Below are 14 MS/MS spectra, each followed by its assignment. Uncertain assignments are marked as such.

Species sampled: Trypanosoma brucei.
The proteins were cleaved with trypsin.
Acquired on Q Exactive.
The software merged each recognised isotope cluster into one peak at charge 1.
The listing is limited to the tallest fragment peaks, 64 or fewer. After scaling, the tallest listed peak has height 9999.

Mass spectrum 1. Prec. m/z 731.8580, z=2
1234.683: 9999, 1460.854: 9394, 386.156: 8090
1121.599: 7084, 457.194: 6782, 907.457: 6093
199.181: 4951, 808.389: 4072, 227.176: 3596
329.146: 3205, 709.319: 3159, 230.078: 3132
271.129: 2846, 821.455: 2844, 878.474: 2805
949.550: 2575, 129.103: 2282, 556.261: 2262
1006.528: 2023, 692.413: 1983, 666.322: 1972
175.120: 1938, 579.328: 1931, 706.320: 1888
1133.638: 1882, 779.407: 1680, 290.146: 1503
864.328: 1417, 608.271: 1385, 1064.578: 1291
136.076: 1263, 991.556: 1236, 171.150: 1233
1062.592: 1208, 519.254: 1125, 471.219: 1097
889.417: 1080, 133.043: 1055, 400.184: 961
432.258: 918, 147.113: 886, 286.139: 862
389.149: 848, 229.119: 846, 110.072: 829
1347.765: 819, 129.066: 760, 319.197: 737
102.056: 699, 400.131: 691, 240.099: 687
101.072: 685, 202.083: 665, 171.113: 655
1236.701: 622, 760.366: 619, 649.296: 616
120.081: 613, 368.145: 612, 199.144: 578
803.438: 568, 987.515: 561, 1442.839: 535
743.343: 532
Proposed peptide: [Formyl]-ELDAVVVTC[Carbamidomethyl]ETAK
Reliability: 90%
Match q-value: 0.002 | From protein: Sodium stibogluconate resistance protein (Tb07.27E10.660, Q57ZF5) | Location: 248-260 | Order taken from the database: E1-L2, C9-E10, T11-A12
Peak labels:
147.113: y1
319.197: y3
608.271: y5
709.319: y6
808.389: y7
907.457: y8
1006.528: y9
271.129: b2
386.156: b3
457.194: b4
556.261: b5
129.103: y1-H2O
368.145: b3-H2O
286.139: DAV internal
102.056: imm(E)
133.043: imm(C(cam))

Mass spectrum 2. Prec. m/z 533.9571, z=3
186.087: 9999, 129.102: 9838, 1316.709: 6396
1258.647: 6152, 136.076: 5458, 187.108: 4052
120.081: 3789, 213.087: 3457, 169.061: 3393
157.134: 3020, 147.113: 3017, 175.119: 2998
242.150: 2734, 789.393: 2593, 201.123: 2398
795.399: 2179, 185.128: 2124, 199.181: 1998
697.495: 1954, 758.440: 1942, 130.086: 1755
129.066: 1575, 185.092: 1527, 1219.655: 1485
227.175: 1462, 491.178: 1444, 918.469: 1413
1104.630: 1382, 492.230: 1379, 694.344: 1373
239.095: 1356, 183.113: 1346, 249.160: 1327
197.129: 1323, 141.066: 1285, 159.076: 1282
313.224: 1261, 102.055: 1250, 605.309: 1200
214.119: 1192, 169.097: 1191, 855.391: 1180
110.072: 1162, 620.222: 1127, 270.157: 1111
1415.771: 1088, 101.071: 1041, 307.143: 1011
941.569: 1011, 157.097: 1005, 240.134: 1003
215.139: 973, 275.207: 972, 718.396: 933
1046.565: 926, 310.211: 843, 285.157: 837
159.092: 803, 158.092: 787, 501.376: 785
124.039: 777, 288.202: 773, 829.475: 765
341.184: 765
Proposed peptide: LAGVPDKEALLNAC[Carbamidomethyl]K isolated at M+1
Reliability: 99%
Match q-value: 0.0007 | From protein: C2H2-type domain-containing protein (Tb10.70.5020, Q38BY1) | Location: 205-219 | Order taken from the database: L1-A2, P5-D6, E8-A9, L11-A13
Peak labels:
147.113: y1
307.143: y2
605.309: y5
718.396: y6
918.469: y8
1046.565: y9
1258.647: y11
185.128: b2
242.150: b3
129.102: y1-H2O
130.086: y1-NH3
157.134: a2
102.055: imm(E)

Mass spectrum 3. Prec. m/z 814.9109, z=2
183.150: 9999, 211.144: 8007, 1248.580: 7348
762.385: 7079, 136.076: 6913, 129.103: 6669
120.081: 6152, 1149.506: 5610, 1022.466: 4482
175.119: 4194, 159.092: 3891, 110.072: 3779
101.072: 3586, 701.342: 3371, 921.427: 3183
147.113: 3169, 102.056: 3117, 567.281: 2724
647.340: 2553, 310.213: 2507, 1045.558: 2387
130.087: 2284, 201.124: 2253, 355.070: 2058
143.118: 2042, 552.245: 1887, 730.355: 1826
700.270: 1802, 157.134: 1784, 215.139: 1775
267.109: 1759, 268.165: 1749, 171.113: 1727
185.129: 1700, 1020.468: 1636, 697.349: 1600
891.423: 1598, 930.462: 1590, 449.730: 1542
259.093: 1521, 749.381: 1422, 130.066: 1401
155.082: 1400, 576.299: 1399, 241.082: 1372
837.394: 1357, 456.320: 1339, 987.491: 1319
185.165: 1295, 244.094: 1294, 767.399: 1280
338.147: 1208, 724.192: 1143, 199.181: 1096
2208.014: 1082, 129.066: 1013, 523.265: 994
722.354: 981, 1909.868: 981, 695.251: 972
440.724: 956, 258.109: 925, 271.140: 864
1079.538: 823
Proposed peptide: GIPIVEEEPLC[Propionamide]SSGK
Reliability: 70%
Peak labels:
147.113: y1
552.245: y5
762.385: y7
891.423: y8
1020.468: y9
1149.506: y10
1248.580: y11
171.113: b2
268.165: b3
129.103: y1-H2O
130.087: y1-NH3
143.118: a2
310.213: PIV internal
102.056: imm(E)

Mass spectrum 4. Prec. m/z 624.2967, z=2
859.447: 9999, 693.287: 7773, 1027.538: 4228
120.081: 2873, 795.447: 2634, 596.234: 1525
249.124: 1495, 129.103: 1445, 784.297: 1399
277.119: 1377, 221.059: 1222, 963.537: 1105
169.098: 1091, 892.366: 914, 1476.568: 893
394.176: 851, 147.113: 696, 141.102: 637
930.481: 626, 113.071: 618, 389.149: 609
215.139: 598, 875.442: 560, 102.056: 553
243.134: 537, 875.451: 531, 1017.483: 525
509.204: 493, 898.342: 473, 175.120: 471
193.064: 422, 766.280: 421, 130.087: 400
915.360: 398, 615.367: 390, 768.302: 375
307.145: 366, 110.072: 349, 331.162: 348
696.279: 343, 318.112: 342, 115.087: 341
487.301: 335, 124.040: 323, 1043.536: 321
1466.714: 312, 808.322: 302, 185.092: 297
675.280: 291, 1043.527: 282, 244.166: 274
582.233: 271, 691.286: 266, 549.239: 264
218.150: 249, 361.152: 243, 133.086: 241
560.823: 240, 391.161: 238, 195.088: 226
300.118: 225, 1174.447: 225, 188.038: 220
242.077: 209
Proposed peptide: GM[Dioxidation]PAPM[Oxidation]QGAALR
Reliability: 90%
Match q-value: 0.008 | From protein: Sodium stibogluconate resistance protein (Tb07.27E10.660, Q57ZF5) | Location: 351-362 | Order taken from the database: G1-M2, P5-Q7, G8-L11
Peak labels:
175.120: y1
487.301: y5
859.447: y8
930.481: y9
1027.538: y10
221.059: b2
318.112: b3
389.149: b4
795.447: y8-CH4SO
963.537: y10-CH4SO
193.064: a2
361.152: a4

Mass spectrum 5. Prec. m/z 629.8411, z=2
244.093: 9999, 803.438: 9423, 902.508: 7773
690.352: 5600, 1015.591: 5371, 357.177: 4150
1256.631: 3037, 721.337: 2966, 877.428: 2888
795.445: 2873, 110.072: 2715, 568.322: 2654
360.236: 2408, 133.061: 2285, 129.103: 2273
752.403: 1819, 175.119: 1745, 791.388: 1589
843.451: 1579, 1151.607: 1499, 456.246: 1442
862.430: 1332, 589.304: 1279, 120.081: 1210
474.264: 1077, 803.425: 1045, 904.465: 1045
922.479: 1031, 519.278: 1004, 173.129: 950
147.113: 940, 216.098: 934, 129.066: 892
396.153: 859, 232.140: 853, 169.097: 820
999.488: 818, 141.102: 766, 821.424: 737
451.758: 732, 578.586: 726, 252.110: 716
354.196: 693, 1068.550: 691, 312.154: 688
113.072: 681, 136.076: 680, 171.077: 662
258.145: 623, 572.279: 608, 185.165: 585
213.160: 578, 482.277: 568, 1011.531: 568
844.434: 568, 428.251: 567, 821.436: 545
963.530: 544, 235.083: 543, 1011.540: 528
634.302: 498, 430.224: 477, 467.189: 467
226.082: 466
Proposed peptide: N[Deamidated]QIVITNDKGR
Reliability: 70%
Alternatives: NQ[Deamidated]IVITNDKGR (prob. 25%)
Peak labels, assuming the first:
175.119: y1
232.140: y2
360.236: y3
589.304: y5
690.352: y6
803.438: y7
902.508: y8
451.758: y8²⁺
1015.591: y9
244.093: b2
357.177: b3
456.246: b4
572.279: y5-NH3
226.082: b2-H2O
216.098: a2
428.251: a4
185.165: IV-CO internal
213.160: IV internal

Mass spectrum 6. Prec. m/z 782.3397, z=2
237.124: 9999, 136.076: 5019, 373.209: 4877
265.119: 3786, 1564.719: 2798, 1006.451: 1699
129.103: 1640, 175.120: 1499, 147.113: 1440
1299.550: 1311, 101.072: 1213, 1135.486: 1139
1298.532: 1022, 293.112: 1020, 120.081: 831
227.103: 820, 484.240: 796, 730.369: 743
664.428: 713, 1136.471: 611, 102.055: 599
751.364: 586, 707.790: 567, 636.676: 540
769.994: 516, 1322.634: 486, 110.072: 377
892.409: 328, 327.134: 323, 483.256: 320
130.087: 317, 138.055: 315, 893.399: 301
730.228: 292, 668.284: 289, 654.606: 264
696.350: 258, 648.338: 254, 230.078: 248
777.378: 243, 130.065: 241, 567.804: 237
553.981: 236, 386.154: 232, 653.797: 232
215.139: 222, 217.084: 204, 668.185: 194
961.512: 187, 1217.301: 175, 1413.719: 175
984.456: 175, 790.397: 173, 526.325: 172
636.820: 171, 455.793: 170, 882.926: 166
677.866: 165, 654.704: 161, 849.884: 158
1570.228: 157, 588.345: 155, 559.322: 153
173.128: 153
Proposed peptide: TYYENDEFQPEK isolated at M+1
Reliability: 99%
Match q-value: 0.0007 | From protein: Dynein heavy chain, putative (Tb11.01.0390, Q384K3) | Location: 2900-2911 | Order taken from the database: T1-Y2, F8-Q9, P10-E11
Peak labels:
147.113: y1
373.209: y3
648.338: y5
777.378: y6
892.409: y7
1006.451: y8
1135.486: y9
265.119: b2
129.103: y1-H2O
130.087: y1-NH3
483.256: y4-H2O
484.240: y4-NH3
237.124: a2
227.103: PE internal
230.078: ND internal
293.112: YE internal
327.134: YY internal
101.072: imm(Q)
102.055: imm(E)
120.081: imm(F)
136.076: imm(Y)

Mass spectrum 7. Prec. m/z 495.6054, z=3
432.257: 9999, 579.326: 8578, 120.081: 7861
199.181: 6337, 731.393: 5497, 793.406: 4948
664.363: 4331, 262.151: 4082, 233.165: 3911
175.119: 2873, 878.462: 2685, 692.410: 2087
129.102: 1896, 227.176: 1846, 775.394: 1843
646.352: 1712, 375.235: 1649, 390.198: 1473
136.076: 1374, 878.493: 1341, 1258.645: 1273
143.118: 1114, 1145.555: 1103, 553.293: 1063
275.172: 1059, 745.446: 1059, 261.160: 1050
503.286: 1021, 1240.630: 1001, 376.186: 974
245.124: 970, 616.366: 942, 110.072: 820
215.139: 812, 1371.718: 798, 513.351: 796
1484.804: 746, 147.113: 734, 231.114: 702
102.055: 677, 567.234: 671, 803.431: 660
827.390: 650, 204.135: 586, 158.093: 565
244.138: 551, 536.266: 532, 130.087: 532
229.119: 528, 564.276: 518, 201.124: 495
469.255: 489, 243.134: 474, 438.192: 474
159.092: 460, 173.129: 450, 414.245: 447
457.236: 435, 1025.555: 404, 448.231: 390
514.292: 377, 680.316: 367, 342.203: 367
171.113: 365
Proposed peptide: LIIGDKEIFGISR and an aluminium ion in place of three protons (+23.958 Da), position not fixed by the fragments
Reliability: 90%
From protein: Bifunctional ligase/repressor BirA (birA, P06709) | Location: 278-290
Peak labels:
175.119: y1
262.151: y2
375.235: y3
432.257: y4
579.326: y5
692.410: y6
1145.555: y10
1258.645: y11
1371.718: y12
227.176: b2
536.266: b5
664.363: b6
793.406: b7
158.093: y1-NH3
244.138: y2-H2O
245.124: y2-NH3
414.245: y4-H2O
564.276: y10-H2O²⁺
1240.630: y11-H2O
646.352: b6-H2O
775.394: b7-H2O
199.181: a2
1484.804: prec
143.118: IG-CO internal
171.113: IG internal
173.129: IS-CO internal
201.124: IS internal
215.139: EI-CO internal
233.165: IF-CO internal
243.134: EI internal
261.160: IF internal
438.192: IGD[Cation:Al]K internal
102.055: imm(E)
120.081: imm(F)

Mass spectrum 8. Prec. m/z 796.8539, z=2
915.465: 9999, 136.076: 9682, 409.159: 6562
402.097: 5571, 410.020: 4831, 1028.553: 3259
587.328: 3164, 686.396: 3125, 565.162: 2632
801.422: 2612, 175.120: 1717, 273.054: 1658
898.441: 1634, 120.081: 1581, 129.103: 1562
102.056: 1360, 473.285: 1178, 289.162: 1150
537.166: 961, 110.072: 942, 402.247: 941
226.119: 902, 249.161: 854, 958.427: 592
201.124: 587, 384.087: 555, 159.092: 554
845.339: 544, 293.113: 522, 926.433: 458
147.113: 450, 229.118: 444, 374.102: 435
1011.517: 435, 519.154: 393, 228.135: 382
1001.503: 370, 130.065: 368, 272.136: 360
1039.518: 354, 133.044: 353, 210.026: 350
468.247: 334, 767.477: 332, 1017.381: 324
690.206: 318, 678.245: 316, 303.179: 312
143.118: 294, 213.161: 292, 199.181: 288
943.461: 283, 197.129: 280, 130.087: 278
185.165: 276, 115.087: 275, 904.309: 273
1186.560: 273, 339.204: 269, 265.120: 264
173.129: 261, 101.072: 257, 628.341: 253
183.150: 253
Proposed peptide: C[Pyro-carbamidomethyl]EEYINDVNALNR
Reliability: 75%
Peak labels:
175.120: y1
289.162: y2
402.247: y3
473.285: y4
587.328: y5
686.396: y6
801.422: y7
915.465: y8
1028.553: y9
273.054: b2
402.097: b3
565.162: b4
678.245: b5
272.136: y2-NH3
898.441: y8-NH3
1011.517: y9-NH3
384.087: b3-H2O
374.102: a3
537.166: a4
228.135: IN internal
265.120: EY-CO internal
293.113: EY internal
102.056: imm(E)
136.076: imm(Y)

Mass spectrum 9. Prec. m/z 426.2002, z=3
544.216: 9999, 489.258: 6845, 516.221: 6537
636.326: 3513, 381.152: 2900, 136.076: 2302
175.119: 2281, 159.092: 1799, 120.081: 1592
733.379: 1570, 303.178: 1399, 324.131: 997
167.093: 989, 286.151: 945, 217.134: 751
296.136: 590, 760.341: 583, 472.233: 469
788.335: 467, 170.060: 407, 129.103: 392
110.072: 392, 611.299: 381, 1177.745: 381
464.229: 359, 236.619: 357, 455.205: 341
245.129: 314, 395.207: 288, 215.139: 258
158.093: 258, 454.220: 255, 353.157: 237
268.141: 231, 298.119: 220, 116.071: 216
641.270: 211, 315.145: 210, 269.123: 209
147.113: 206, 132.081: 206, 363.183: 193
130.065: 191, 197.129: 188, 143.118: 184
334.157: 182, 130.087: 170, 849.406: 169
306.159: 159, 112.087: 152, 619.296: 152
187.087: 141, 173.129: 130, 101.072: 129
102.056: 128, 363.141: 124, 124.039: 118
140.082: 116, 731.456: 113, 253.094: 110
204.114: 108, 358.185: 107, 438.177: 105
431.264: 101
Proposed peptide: H[Carbamidomethyl]EGYPFWQR
Reliability: 35%
Alternatives: [Carbamidomethyl]-HEGYPFWQR (prob. 30%)
Peak labels, assuming the first:
175.119: y1
303.178: y2
489.258: y3
245.129: y3²⁺
636.326: y4
733.379: y5
324.131: b2
381.152: b3
544.216: b4
641.270: b5
788.335: b6
158.093: y1-NH3
286.151: y2-NH3
472.233: y3-NH3
236.619: y3-NH3²⁺
619.296: y4-NH3
363.141: b3-H2O
167.093: a1
296.136: a2
353.157: a3
516.221: a4
760.341: a6
306.159: FW-CO internal
315.145: WQ internal
334.157: FW internal
101.072: imm(Q)
102.056: imm(E)
110.072: imm(H)
112.087: imm(R-NH3)
120.081: imm(F)
136.076: imm(Y)
159.092: imm(W)

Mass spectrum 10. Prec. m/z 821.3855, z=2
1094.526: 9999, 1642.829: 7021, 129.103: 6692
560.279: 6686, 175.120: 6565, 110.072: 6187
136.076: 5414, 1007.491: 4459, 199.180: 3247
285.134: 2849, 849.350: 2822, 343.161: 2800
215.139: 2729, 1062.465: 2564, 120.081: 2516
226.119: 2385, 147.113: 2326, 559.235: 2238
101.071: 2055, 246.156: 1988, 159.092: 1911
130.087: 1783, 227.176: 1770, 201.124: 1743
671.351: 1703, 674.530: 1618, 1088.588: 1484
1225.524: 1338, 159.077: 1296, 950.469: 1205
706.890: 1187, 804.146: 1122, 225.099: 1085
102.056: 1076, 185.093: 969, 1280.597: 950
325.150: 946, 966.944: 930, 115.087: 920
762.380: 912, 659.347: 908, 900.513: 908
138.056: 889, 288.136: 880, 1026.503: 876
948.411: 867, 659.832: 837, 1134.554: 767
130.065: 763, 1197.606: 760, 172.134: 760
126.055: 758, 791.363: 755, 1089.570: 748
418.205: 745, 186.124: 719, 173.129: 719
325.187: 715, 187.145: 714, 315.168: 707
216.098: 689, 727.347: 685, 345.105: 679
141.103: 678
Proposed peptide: LLTSYNVNMADNER isolated at M+2
Reliability: 85%
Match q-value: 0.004 | From protein: Uncharacterized protein (Tb03.27F10.540, Q57WX1) | Location: 27-40 | Order taken from the database: T3-S4, N8-D11, N12-E13
Peak labels:
175.120: y1
418.205: y3
849.350: y7
948.411: y8
1062.465: y9
1225.524: y10
227.176: b2
199.180: a2
102.056: imm(E)
136.076: imm(Y)

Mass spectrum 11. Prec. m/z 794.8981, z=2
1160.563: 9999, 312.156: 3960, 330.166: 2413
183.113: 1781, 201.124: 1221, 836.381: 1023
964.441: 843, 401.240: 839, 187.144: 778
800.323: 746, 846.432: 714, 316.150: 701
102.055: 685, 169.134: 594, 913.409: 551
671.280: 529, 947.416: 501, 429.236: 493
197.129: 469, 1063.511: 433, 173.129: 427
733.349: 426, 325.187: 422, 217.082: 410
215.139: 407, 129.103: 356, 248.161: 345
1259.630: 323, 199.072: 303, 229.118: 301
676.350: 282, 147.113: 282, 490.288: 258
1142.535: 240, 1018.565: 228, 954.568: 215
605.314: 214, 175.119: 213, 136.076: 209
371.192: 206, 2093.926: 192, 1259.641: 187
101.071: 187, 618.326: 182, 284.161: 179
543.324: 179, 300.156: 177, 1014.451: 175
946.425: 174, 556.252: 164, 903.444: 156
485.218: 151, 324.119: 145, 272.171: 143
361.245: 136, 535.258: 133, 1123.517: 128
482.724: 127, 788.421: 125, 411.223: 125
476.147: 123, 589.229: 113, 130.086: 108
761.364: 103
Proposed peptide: LSEVPVQC[Carbamidomethyl]ADEITK
Reliability: 99%
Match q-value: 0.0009 | From protein: Kinesin-like protein (Tb10.61.1750, Q388B7) | Location: 654-667 | Order taken from the database: L1-S2
Peak labels:
147.113: y1
248.161: y2
361.245: y3
490.288: y4
605.314: y5
676.350: y6
836.381: y7
964.441: y8
482.724: y8²⁺
1063.511: y9
1160.563: y10
1259.630: y11
201.124: b2
330.166: b3
429.236: b4
129.103: y1-H2O
130.086: y1-NH3
946.425: y8-H2O
947.416: y8-NH3
183.113: b2-H2O
312.156: b3-H2O
411.223: b4-H2O
173.129: a2
401.240: a4
169.134: VP-CO internal
187.144: IT-CO internal
197.129: VP internal
199.072: SE-H2O internal
215.139: IT internal
217.082: SE internal
229.118: EV internal
316.150: SEV internal
325.187: PVQ internal
476.147: C[Carbamidomethyl]ADE internal
485.218: PVQC[Carbamidomethyl] internal
556.252: PVQC[Carbamidomethyl]A internal
671.280: PVQC[Carbamidomethyl]AD internal
101.071: imm(Q)
102.055: imm(E)

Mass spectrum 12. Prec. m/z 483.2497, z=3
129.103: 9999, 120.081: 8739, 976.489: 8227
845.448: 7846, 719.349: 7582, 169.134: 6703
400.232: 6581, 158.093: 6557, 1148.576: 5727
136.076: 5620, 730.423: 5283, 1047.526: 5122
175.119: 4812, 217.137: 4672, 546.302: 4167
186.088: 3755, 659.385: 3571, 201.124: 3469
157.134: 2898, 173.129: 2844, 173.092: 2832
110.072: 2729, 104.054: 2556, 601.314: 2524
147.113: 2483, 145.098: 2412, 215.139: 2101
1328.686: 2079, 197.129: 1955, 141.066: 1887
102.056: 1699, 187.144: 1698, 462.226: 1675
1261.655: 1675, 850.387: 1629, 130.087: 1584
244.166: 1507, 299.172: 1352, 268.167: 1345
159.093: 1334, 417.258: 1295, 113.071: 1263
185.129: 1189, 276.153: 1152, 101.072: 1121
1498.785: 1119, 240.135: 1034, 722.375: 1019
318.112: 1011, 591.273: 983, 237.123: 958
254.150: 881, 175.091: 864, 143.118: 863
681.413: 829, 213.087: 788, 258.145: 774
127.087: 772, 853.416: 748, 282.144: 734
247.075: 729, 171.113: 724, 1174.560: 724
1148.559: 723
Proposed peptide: NAITAMDALENKR isolated at M+1
Reliability: 99%
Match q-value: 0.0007 | From protein: Retrotransposon hot spot (RHS) protein, putative (3B10.180, Q584M8) | Location: 380-392 | Order taken from the database: N1-A2, N11-K12
Peak labels:
175.119: y1
417.258: y3
546.302: y4
659.385: y5
730.423: y6
845.448: y7
976.489: y8
1047.526: y9
1148.576: y10
1261.655: y11
186.088: b2
299.172: b3
400.232: y3-NH3
282.144: b3-NH3
158.093: a2
318.112: AMD internal
102.056: imm(E)
104.054: imm(M)

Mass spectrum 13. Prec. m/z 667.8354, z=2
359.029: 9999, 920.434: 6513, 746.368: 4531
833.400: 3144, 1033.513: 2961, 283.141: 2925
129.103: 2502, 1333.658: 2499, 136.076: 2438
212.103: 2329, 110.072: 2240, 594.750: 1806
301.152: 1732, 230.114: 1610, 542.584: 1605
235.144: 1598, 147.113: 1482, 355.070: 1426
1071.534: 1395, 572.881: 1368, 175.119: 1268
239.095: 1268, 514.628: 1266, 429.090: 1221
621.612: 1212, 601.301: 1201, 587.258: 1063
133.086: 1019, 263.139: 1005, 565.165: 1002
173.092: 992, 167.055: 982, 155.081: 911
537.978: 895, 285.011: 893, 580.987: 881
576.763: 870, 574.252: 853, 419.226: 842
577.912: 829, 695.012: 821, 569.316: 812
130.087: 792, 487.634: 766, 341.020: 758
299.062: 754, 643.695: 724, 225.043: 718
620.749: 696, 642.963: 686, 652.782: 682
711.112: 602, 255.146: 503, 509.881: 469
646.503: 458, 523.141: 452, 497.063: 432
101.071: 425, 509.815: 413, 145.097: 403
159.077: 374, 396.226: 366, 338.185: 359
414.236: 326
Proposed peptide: GATALSSPTEGSQK isolated at M+1
Reliability: 99%
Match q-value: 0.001 | From protein: Uncharacterized protein (Tb10.70.3540, Q38BL7) | Location: 123-136 | Order taken from the database: G1-T3, P8-E10, G11-Q13
Peak labels:
147.113: y1
419.226: y4
746.368: y7
833.400: y8
920.434: y9
1033.513: y10
230.114: b3
301.152: b4
414.236: b5
129.103: y1-H2O
130.087: y1-NH3
212.103: b3-H2O
283.141: b4-H2O
396.226: b5-H2O
101.071: a2
1333.658: prec

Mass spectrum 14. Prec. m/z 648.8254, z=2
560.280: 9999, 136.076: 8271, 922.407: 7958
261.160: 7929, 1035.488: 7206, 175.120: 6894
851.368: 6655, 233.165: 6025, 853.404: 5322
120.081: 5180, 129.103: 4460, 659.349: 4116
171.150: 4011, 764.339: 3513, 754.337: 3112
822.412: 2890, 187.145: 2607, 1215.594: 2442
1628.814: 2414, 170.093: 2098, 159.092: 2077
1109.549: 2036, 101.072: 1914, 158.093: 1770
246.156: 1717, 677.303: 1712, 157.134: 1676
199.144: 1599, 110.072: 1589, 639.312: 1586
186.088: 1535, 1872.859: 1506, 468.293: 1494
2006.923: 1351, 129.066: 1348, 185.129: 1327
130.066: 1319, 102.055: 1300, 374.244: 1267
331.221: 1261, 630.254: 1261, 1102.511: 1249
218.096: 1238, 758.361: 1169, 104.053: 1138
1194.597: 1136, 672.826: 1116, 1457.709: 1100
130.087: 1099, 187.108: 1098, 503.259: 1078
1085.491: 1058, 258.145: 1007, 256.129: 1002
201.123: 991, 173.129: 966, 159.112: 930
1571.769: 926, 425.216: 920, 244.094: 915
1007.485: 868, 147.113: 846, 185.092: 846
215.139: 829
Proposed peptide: IFLASSGMQADR isolated at M+1
Reliability: 99%
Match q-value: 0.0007 | From protein: Proteasome subunit beta type-1 (Q9U794) | Location: 94-105 | Order taken from the database: I1-F2, G7-D11
Peak labels:
175.120: y1
677.303: y6
764.339: y7
851.368: y8
922.407: y9
1035.488: y10
261.160: b2
374.244: b3
158.093: y1-NH3
233.165: a2
101.072: imm(Q)
104.053: imm(M)
120.081: imm(F)